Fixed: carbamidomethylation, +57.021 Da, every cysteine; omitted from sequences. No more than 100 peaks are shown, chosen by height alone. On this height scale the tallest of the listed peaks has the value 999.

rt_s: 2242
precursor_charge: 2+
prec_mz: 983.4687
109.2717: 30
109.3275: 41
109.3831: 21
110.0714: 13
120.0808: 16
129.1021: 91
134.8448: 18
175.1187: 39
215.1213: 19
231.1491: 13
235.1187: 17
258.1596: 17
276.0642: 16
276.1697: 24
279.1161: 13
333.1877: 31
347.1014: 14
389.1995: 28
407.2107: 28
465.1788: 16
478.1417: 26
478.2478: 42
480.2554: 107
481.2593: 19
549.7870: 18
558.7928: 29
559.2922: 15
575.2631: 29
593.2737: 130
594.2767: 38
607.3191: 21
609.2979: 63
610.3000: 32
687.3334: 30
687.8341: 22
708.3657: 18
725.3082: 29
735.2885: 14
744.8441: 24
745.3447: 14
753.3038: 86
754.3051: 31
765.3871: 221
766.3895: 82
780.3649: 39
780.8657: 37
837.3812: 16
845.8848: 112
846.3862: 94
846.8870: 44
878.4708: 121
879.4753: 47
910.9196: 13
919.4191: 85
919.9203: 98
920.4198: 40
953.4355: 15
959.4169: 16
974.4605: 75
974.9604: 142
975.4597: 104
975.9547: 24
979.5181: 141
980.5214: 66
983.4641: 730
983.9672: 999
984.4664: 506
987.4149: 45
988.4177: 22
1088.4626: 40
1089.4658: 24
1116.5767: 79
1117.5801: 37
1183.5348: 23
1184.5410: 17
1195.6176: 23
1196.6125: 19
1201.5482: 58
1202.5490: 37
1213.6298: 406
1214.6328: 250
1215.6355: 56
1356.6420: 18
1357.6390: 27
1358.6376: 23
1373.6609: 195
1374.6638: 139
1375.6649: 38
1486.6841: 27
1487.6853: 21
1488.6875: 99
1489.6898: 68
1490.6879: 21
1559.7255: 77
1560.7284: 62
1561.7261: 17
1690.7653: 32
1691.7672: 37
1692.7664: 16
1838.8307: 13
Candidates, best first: {"KFMADCPHTIGVEFGTR": "confident, 99%"}
Precursor mass error: -0.4 ppm
Share of listed intensity explained: 96%
Bonds covered: 16 of 16
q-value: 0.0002
Protein: Ras-related protein Rab-14 (RAB14, P61106)
Protein's organism: Homo sapiens
Neutral mass: 1964.923 Da
Assignments:
110.0714: Imm-H
120.0808: Imm-F
175.1187: y1
235.1187: int PH
258.1596: b2-H2O
276.0642: int DC
276.1697: b2
279.1161: int FM
333.1877: y3
347.1014: int ADC
389.1995: b3-H2O
407.2107: b3
465.1788: int FMAD
478.1417: int MADC
478.2478: b4
480.2554: y4
481.2593: y4 iso1
549.7870: y10-H2O^2
558.7928: y10^2
559.2922: y10^2 iso1
575.2631: b5-H2O
593.2737: b5
594.2767: b5 iso1
607.3191: y11^2
609.2979: y5
610.3000: y5 iso1
687.3334: y12^2
687.8341: y12^2 iso1
708.3657: y6
725.3082: a6
735.2885: b6-H2O
744.8441: y13^2
745.3447: y13^2 iso1
753.3038: b6
754.3051: b6 iso1
765.3871: y7
766.3895: y7 iso1
780.3649: y14^2
780.8657: y14^2 iso1
837.3812: b15-NH3^2
845.8848: b15^2
846.3862: b15^2 iso1
846.8870: b15^2 iso2
878.4708: y8
879.4753: y8 iso1
919.4191: y16^2
919.9203: y16^2 iso1
920.4198: y16^2 iso2
959.4169: a8
974.4605: parent-H2O^2
974.9604: parent-NH3^2
975.4597: parent-NH3^2 iso1
975.9547: parent-NH3^2 iso2
979.5181: y9
980.5214: y9 iso1
983.4641: parent^2
983.9672: parent^2 iso1
984.4664: parent^2 iso2
987.4149: b8
988.4177: b8 iso1
1088.4626: b9
1089.4658: b9 iso1
1116.5767: y10
1117.5801: y10 iso1
1183.5348: b10-H2O
1184.5410: b10-H2O iso1
1195.6176: y11-H2O
1196.6125: y11-H2O iso1
1201.5482: b10
1202.5490: b10 iso1
1213.6298: y11
1214.6328: y11 iso1
1215.6355: y11 iso2
1356.6420: y12-NH3
1357.6390: b12
1358.6376: b12 iso1
1373.6609: y12
1374.6638: y12 iso1
1375.6649: y12 iso2
1486.6841: b13
1487.6853: b13 iso1
1488.6875: y13
1489.6898: y13 iso1
1490.6879: y13 iso2
1559.7255: y14
1560.7284: y14 iso1
1561.7261: y14 iso2
1690.7653: b15
1691.7672: b15 iso1
1692.7664: b15 iso2

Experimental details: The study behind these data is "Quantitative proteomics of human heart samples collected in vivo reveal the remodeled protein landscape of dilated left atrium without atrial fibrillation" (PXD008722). The sample originates from Homo sapiens. Digestion protease: trypsin. Mass spectrometer: Q Exactive. Fragmentation method: HCD.